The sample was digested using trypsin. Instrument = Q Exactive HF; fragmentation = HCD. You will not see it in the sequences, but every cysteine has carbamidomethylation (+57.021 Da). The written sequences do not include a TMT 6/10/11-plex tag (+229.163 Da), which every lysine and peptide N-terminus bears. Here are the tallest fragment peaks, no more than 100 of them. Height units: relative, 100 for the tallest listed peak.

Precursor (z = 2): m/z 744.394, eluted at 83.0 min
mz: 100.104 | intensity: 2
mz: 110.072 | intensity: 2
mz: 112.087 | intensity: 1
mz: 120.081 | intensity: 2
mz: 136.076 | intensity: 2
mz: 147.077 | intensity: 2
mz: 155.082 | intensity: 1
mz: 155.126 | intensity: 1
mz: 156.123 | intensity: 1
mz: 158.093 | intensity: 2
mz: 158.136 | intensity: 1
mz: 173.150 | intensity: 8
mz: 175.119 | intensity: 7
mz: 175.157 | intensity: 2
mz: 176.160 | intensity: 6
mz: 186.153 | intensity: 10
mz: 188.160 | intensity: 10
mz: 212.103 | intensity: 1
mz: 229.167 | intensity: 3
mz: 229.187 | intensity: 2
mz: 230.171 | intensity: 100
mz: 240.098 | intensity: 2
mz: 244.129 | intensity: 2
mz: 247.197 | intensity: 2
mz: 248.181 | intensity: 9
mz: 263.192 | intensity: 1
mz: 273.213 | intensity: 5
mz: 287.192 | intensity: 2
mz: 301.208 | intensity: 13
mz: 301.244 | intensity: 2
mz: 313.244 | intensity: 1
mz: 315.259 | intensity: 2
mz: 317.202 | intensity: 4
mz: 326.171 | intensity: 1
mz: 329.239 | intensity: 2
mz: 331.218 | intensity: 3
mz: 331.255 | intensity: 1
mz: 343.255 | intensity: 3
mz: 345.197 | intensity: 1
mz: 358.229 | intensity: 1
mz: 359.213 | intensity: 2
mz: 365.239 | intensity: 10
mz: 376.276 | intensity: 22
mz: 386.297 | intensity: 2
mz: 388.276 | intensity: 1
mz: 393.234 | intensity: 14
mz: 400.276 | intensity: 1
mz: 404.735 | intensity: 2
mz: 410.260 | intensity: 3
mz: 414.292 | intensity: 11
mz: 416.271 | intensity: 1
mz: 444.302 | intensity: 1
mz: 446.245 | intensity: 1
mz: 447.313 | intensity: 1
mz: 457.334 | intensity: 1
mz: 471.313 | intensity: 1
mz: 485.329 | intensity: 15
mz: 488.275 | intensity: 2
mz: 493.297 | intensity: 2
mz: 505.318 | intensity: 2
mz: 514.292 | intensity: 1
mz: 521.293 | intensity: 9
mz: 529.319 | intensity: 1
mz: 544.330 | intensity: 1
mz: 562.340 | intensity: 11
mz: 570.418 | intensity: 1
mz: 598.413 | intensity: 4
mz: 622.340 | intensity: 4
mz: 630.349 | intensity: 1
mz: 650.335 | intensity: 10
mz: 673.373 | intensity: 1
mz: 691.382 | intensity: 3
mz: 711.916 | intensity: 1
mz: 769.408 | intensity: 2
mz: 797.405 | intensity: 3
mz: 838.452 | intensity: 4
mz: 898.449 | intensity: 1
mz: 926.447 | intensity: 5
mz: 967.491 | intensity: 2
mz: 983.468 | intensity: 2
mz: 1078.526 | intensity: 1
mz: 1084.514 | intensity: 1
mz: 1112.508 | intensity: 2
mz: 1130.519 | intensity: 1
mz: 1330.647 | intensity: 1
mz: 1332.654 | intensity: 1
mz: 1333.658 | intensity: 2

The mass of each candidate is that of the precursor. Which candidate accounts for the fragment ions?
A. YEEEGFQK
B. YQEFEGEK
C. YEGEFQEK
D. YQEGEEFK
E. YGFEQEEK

B

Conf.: secure
Peak identities: 376.276 is y1; 505.318 is y2; 562.340 is y3; 691.382 is y4; 838.452 is y5; 967.491 is y6; 393.234 is b1; 521.293 is b2; 650.335 is b3; 797.405 is b4; 926.447 is b5; 983.468 is b6; 1112.508 is b7; 544.330 is y3-H2O; 673.373 is y4-H2O; 1078.526 is y7-NH3; 365.239 is a1; 493.297 is a2; 622.340 is a3; 769.408 is a4; 898.449 is a5; 1084.514 is a7; 120.081 is Imm-F; 136.076 is Imm-Y; 230.171 is whole tag